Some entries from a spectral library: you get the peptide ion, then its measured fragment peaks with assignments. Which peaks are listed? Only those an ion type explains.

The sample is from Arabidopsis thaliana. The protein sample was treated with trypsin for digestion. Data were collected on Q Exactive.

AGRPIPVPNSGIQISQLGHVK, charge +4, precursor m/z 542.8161
296.679	43	b6++
440.265	18	y4
469.240	15	internal PNSGI
495.308	100	b5
553.352	14	y5
597.302	15	internal PNSGIQ
663.437	51	a7
681.404	12	y6
691.433	63	b7
730.905	15	y14-NH3++
739.412	77	y14++
768.439	58	y7
881.527	34	y8
992.563	16	y9-NH3
1009.584	32	y9
1266.724	30	y12
Est. probability: 0.99

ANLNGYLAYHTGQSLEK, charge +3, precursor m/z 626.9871
450.236	16	y8++
476.278	9	y4
522.760	8	y9-H2O++
531.767	15	y9++
558.283	5	y10-H2O++
567.287	29	y10++
615.319	6	y11-NH3++
623.827	42	y11++
661.359	29	y6
705.358	24	y12++
724.867	12	y13-H2O++
733.872	68	y13++
744.383	6	y7-H2O
762.400	62	y7
782.389	34	y14-NH3++
790.900	71	y14++
838.427	11	y15-H2O++
847.441	36	y15++
858.409	5	b16-NH3++
881.451	12	y8-H2O
899.465	80	y8
1044.521	6	y9-H2O
1062.529	82	y9
1115.546	14	y10-H2O
1133.567	100	y10
1246.653	51	y11
Est. probability: 0.99

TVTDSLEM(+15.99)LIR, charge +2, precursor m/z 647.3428
613.365	6	y5-CH4SO
677.366	15	y5
790.447	9	y6
813.481	22	y7-CH4SO
877.480	25	y7
928.504	13	y8-CH4SO
992.506	20	y8
1029.561	72	y9-CH4SO
1093.562	100	y9
Est. probability: 0.99

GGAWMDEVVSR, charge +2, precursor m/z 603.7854
460.292	10	y4
502.730	8	y8-NH3++
589.335	20	y5
704.357	63	y6
835.399	100	y7
1021.481	19	y8
Est. probability: 0.99